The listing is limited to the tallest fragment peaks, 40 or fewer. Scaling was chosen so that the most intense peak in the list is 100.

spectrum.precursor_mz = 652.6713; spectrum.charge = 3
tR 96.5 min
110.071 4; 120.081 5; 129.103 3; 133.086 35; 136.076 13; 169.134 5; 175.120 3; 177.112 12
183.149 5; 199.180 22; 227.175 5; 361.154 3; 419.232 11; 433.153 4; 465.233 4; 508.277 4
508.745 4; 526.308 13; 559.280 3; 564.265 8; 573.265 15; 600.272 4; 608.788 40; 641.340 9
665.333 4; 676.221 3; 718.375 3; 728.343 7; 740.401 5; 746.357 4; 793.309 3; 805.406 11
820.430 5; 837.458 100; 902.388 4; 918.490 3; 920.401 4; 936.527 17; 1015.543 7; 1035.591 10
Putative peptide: unknown
Neutral mass: 1954.992 Da

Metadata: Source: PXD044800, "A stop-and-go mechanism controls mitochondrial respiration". Material from Saccharomyces cerevisiae was analysed. Experimental condition: material: mitochondria. Cleaved with trypsin. Analysis was carried out on Orbitrap Exploris 480.